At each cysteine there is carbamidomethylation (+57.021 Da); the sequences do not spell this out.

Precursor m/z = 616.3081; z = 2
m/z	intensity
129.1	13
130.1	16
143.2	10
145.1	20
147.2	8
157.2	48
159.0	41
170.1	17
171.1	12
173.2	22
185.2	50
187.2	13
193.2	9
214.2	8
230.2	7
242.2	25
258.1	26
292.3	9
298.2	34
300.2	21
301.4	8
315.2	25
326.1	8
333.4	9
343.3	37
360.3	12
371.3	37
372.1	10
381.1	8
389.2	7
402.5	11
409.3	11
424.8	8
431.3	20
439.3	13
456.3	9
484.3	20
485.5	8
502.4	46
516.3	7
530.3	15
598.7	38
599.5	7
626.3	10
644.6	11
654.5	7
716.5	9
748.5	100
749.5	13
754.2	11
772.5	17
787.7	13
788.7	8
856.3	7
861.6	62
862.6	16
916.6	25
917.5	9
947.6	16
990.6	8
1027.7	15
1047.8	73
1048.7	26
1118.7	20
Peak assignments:
748.5,y7
1047.8,y10
861.6,y8
185.2,b2
157.2,a2 or y1-H2O
502.4,y5
371.3,b4
343.3,a4 or y3-NH3
1048.7,y10 iso1
242.2,b3
1118.7,y11
431.3,y4
862.6,y8 iso1
749.5,y7 iso1
360.3,y3
372.1,b4 iso1
990.6,y9
Candidate sequences:
1. LAGEIMDAAQGR | 99%
Modifications: none
Formula: C50H86N16O18S
Calculated monoisotopic mass: 1230.6027 Da
Precursor mass error: -0.8 ppm
Share of listed intensity explained: 48%
Bonds covered: 8 of 11
Organism: Deinococcus radiodurans
Precursor neutral mass: 1230.602 Da

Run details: Proteins were proteolysed with trypsin. Ion dissociation was performed by HCD. The fragment scans are low resolution (about ±0.5 m/z).